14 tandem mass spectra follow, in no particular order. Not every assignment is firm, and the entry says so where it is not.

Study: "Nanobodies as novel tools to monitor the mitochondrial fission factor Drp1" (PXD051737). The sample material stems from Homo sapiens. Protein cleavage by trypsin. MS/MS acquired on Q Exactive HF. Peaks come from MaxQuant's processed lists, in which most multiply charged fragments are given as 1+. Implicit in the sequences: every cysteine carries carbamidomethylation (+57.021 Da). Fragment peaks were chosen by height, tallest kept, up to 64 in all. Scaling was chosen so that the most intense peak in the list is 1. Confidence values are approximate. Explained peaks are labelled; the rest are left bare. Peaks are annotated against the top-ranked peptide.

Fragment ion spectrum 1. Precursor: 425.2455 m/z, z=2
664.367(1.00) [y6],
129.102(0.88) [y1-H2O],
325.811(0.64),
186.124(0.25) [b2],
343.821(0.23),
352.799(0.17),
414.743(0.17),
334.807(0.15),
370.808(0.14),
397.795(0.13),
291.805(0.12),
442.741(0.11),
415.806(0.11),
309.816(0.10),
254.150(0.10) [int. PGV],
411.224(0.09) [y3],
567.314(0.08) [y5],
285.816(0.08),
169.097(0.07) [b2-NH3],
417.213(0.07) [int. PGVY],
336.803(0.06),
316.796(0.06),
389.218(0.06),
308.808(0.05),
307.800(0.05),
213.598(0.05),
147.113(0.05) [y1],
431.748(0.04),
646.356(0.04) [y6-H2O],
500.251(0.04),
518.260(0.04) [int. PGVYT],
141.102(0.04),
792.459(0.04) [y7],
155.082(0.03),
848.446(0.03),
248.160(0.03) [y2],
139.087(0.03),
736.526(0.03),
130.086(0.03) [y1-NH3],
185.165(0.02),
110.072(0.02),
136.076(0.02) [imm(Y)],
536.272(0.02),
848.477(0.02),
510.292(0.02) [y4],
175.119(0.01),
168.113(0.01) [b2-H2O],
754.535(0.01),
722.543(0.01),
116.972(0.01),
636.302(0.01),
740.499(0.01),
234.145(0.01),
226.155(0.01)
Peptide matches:
1) GKPGVYTK	99%
Formula: C39H64N10O11
Bond coverage: 7 of 7
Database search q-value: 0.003

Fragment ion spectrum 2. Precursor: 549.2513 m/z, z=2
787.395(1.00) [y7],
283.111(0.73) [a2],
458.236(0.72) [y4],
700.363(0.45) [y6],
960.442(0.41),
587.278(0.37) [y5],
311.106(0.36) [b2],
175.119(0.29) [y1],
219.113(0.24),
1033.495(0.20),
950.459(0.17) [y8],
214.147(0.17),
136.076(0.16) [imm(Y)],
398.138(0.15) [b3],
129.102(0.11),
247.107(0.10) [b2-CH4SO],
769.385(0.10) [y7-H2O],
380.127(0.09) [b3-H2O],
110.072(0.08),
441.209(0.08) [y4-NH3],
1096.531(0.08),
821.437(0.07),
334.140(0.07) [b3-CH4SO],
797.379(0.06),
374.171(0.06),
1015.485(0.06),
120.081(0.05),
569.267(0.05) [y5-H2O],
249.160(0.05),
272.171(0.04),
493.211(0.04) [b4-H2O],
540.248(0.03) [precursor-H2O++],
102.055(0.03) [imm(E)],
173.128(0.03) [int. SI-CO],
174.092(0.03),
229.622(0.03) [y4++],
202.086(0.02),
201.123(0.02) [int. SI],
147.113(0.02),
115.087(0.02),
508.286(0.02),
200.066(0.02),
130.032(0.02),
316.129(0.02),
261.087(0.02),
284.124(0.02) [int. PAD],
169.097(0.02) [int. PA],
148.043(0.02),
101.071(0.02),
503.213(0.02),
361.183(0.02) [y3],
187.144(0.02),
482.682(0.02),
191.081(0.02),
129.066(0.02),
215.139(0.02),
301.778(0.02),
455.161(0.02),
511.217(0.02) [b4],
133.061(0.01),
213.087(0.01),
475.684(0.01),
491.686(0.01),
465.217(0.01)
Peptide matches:
1) M(ox)YSIEPADR	99%
Formula: C46H72N12O17S
Bond coverage: 7 of 8
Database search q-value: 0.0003

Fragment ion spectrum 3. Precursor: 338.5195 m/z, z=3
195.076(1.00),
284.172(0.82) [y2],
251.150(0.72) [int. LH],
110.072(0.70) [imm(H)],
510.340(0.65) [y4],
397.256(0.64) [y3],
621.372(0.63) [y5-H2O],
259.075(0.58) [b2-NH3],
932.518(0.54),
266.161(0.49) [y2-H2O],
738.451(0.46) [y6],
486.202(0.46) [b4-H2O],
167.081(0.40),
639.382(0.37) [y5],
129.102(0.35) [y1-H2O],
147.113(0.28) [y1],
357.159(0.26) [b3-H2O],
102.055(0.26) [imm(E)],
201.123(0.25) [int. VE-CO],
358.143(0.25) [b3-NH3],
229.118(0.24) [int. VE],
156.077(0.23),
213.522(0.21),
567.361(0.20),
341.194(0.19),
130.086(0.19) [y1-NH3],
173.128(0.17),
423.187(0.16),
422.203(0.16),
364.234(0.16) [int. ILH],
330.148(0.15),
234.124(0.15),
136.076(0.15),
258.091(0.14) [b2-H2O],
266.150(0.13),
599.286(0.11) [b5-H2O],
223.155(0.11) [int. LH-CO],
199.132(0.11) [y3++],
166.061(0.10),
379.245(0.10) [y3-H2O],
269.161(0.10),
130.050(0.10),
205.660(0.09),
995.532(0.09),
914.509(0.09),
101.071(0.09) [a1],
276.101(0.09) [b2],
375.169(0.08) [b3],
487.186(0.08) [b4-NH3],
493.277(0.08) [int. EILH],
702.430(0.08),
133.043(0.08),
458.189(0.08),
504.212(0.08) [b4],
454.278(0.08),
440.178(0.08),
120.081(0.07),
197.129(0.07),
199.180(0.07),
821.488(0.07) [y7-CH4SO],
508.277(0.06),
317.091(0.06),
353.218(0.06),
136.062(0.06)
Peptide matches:
1) QM(ox)VEILHK	99%
Formula: C44H76N12O13S
Bond coverage: 6 of 7
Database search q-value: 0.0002

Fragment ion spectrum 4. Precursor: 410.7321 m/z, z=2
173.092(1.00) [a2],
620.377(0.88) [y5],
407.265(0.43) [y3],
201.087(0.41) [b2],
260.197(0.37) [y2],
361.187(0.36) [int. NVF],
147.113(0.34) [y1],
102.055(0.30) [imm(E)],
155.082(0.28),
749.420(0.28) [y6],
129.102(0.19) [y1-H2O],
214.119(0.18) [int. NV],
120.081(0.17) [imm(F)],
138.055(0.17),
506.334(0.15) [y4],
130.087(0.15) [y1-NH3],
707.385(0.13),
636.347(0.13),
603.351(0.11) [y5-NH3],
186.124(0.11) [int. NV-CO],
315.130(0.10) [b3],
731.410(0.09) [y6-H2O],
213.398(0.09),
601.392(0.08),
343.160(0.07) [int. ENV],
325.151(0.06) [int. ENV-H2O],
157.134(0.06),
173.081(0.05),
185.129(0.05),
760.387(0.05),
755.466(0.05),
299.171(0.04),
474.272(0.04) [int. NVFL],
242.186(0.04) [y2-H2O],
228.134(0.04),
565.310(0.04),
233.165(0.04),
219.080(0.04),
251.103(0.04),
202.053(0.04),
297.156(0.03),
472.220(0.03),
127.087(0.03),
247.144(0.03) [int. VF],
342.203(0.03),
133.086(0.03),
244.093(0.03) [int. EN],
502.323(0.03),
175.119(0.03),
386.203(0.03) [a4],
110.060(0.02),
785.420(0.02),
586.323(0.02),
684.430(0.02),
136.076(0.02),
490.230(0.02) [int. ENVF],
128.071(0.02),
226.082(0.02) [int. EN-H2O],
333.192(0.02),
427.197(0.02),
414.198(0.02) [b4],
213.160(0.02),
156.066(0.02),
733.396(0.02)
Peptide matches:
1) AENVFLK	99%
Formula: C38H61N9O11
Bond coverage: 6 of 6
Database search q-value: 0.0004

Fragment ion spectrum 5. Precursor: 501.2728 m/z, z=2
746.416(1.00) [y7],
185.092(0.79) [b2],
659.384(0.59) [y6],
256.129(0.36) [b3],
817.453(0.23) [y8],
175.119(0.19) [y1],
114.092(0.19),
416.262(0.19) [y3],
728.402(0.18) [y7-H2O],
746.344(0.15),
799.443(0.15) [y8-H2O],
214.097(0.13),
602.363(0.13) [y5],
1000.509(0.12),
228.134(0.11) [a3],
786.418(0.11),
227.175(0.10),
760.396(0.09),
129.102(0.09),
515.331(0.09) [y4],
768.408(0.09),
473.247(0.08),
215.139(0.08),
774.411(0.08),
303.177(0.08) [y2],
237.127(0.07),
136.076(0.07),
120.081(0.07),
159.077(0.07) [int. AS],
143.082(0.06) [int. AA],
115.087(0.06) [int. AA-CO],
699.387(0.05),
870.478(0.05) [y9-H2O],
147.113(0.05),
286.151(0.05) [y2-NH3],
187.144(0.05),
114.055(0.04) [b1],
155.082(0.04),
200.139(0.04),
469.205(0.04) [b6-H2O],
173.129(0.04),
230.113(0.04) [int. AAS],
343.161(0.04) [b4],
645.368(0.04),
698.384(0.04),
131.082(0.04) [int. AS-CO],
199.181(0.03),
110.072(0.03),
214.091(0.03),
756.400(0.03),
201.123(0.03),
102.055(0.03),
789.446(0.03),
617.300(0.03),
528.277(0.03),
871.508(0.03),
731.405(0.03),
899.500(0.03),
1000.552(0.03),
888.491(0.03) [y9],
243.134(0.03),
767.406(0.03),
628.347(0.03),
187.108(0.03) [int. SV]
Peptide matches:
1) (ac)-AAASGSVLQR	99%
Formula: C41H72N14O15
Bond coverage: 9 of 9
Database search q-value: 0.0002

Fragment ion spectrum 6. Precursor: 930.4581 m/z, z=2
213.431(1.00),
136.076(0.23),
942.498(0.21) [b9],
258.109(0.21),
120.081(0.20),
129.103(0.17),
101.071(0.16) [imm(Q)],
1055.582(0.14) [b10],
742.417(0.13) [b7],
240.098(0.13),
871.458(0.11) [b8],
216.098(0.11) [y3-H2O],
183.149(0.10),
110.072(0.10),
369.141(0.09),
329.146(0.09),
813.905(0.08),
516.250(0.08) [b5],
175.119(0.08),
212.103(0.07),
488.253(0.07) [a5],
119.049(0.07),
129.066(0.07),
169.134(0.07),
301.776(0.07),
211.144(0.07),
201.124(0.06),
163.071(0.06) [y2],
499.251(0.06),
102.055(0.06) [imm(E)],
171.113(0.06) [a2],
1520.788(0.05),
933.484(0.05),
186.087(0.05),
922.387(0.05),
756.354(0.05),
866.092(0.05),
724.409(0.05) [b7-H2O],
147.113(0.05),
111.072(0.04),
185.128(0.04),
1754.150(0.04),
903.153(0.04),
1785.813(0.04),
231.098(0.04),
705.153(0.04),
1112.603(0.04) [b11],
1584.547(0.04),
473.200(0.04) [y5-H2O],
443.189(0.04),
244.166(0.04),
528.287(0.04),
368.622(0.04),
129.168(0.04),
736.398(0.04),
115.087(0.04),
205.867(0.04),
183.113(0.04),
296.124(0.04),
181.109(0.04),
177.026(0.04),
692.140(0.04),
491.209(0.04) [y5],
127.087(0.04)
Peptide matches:
1) TPM(ox)GLLLEALGQEQEAGS	90%
Formula: C78H130N20O30S
Bond coverage: 8 of 17
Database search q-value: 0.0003

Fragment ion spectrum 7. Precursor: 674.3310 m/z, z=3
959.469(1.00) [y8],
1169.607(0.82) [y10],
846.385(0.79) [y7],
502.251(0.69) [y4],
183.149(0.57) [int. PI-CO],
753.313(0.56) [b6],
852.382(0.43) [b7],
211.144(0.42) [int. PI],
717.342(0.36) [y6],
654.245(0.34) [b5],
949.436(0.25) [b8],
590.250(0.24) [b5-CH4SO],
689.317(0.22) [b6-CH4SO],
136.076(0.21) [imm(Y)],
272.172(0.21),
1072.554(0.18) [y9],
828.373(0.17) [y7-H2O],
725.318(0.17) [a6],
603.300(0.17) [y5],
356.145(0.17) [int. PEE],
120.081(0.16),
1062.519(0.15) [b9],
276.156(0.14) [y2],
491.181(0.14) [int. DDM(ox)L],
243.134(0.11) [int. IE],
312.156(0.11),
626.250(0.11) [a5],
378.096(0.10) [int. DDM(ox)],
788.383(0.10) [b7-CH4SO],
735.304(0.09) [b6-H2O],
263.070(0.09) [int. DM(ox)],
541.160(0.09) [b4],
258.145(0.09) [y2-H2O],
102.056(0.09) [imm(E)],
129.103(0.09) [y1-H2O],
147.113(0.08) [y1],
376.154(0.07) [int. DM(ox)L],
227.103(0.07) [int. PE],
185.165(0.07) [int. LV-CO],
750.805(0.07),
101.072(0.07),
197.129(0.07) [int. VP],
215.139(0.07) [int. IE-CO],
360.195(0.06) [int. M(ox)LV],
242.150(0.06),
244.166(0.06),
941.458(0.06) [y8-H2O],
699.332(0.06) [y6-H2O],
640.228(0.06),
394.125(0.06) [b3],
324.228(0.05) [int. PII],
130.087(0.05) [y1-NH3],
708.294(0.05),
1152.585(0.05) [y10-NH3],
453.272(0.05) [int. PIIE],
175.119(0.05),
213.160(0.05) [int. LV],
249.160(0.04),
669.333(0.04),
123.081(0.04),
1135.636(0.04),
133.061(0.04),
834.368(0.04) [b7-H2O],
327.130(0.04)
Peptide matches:
1) YDDM(ox)LVVPIIENTPEEK	99%
Formula: C89H141N19O32S
Bond coverage: 13 of 16
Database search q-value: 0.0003

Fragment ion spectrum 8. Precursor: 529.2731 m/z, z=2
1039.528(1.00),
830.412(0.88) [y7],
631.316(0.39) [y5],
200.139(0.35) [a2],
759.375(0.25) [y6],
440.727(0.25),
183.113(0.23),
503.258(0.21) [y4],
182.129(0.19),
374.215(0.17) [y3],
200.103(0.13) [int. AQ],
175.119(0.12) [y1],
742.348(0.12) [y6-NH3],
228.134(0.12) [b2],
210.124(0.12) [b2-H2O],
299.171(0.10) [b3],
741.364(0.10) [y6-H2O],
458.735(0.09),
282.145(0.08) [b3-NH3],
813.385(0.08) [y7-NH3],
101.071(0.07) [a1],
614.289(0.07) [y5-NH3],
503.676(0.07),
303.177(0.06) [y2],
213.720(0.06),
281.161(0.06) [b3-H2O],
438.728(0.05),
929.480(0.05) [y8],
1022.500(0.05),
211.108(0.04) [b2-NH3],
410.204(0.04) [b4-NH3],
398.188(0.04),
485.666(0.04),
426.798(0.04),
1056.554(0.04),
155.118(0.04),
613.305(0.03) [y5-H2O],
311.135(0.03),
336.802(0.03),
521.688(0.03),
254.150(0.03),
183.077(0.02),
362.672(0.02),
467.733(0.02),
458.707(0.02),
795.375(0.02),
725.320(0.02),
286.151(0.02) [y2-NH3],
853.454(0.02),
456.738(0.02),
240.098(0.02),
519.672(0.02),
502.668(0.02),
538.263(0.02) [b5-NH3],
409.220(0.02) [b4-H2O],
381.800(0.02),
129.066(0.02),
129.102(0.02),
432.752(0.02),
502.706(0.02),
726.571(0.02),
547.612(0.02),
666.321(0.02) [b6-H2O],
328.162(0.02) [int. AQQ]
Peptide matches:
1) QVAQQEAQR	99%
Formula: C42H72N16O16
Bond coverage: 8 of 8
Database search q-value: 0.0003

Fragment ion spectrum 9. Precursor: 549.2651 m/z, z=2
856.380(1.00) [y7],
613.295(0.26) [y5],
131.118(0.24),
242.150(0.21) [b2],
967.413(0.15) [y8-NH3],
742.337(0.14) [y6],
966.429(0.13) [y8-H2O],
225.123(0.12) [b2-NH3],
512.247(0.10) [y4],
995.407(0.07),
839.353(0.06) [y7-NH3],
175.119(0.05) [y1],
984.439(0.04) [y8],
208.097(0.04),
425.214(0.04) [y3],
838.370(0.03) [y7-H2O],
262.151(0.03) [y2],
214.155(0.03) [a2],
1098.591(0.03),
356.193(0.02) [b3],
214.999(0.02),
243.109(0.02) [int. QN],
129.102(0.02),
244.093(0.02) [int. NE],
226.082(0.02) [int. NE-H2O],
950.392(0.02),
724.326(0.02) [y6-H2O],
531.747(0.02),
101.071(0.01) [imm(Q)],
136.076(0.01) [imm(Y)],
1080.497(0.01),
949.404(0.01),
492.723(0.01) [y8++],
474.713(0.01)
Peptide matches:
1) LQNETSYSR	99%
Formula: C45H72N14O18
Bond coverage: 8 of 8
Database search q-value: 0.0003

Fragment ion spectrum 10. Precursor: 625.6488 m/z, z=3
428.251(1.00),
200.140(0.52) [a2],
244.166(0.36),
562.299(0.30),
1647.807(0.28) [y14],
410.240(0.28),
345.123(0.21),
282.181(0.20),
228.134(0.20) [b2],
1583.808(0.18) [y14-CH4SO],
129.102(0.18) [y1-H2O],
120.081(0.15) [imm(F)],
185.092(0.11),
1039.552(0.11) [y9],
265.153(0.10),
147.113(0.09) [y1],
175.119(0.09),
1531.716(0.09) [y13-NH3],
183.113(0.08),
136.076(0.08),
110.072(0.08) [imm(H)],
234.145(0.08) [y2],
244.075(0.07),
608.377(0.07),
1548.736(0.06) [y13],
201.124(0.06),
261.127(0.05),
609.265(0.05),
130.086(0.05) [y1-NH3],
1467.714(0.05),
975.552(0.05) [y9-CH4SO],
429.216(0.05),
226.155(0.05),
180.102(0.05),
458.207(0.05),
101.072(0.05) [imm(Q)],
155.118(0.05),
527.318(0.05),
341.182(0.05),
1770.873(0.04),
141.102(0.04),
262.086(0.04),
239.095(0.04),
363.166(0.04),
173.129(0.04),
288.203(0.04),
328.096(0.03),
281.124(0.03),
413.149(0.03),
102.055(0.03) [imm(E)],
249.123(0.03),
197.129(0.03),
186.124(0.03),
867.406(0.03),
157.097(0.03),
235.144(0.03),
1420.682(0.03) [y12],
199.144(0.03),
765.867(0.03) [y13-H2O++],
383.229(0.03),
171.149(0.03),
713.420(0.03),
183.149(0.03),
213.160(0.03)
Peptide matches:
1) NIVQEDHPIM(ox)SFTISK	90%
Formula: C82H131N21O27S
Bond coverage: 6 of 15
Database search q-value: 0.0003

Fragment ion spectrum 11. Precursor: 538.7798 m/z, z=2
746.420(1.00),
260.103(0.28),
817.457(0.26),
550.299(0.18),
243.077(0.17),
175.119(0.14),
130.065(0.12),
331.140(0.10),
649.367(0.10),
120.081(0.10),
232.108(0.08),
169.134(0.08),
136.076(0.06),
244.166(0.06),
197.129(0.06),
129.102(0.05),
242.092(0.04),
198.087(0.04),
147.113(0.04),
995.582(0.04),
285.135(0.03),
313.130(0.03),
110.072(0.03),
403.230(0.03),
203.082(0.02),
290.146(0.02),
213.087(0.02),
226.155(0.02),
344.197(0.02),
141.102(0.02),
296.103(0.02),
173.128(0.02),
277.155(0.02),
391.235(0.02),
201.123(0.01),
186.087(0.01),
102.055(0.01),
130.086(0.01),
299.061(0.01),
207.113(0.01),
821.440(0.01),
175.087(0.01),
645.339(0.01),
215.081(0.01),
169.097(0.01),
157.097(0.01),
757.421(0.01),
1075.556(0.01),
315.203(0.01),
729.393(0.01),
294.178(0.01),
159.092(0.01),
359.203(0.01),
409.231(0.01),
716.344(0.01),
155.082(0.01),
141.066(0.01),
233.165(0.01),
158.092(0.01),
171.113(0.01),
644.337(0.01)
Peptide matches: none found

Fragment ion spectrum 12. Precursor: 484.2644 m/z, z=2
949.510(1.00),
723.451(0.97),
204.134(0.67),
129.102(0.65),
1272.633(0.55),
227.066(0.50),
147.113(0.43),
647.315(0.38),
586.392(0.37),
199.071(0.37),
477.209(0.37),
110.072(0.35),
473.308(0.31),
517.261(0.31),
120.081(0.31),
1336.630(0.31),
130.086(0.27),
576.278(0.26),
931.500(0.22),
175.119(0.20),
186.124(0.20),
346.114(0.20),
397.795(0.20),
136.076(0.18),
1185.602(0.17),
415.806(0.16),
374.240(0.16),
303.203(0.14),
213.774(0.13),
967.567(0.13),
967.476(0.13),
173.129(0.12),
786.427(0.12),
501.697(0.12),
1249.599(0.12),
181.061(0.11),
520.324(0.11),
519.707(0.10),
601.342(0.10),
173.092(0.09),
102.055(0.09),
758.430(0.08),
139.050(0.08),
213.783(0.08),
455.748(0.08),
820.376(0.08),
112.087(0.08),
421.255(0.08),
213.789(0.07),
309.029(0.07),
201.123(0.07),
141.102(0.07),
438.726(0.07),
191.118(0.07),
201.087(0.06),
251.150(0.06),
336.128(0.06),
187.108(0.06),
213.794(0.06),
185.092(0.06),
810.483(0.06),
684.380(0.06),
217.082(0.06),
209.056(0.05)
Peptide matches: no peptide assigned

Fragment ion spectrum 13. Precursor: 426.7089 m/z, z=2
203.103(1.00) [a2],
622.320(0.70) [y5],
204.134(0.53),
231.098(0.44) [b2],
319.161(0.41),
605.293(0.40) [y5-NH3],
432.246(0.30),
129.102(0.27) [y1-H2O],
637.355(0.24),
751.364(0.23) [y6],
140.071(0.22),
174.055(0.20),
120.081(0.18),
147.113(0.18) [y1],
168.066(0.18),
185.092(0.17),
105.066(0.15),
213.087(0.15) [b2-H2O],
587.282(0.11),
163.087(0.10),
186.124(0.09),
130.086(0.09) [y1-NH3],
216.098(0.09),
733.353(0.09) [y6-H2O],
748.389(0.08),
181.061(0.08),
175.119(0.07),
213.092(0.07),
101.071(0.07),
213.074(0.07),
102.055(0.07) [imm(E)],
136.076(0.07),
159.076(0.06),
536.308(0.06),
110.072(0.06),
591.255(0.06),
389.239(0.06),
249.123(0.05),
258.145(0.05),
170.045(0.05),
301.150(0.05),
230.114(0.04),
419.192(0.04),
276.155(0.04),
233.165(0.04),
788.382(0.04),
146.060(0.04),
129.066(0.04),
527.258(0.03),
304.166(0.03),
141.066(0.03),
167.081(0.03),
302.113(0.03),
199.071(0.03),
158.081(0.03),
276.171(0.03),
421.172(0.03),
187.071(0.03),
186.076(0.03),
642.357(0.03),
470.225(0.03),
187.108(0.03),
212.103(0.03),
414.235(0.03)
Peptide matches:
1) TEKMESK	20%
2) SFADVEGK	15%
More than one sequence is compatible with the scan.

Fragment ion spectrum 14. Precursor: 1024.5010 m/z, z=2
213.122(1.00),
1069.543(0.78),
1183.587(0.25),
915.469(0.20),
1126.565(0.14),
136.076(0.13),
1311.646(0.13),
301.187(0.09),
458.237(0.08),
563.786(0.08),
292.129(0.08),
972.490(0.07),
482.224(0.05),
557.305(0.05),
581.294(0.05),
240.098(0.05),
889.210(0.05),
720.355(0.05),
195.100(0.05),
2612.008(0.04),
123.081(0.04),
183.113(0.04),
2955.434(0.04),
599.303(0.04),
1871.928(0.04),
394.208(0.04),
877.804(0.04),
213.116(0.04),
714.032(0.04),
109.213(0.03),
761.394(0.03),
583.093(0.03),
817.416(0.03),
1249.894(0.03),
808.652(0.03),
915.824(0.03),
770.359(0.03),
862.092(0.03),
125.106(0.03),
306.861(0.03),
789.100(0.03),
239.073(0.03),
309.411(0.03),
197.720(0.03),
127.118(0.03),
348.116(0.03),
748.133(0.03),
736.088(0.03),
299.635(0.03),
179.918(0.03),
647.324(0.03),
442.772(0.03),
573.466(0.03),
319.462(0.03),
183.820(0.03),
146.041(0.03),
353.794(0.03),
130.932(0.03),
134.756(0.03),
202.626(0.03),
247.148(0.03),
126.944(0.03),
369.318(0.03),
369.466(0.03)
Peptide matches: unassigned